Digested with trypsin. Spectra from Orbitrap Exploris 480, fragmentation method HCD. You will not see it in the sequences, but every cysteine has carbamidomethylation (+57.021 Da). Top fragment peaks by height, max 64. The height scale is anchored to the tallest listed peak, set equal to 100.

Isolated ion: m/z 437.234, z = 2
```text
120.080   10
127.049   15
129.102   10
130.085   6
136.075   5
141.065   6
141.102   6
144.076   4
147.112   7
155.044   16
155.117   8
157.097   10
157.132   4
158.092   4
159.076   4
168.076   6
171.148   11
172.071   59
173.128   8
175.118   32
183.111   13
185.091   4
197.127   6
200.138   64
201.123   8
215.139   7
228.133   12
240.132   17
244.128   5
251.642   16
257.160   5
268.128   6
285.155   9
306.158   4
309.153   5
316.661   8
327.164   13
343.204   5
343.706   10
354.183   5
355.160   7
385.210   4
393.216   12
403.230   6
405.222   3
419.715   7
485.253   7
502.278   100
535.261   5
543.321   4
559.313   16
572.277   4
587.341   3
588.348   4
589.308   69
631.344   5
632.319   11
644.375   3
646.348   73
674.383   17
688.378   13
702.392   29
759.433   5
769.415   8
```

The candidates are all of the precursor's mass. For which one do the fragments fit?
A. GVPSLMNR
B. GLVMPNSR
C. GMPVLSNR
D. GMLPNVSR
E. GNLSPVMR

E, sequence GNLSPVMR. Ion matches (b and y): 2 for A, 1 for B, 3 for C, 2 for D and 9 for E.

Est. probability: 99%
Peaks accounted for:
y1+	175.118
y2+	306.158
y3+	405.222
y4+	502.278
y4++	251.642
y5+	589.308
y6+	702.392
b2+	172.071
b3+	285.155
y1-NH3+	158.092
y4-NH3+	485.253
y5-NH3+	572.277
b2-NH3+	155.044
b3-NH3+	268.128
b4-NH3+	355.160
a2+	144.076
a3+	257.160
internal SP-CO	157.097
internal LS-CO	173.128
internal LS-H2O	183.111
internal SP	185.091
internal PV	197.127
internal NL-CO	200.138
internal LS	201.123
internal NL	228.133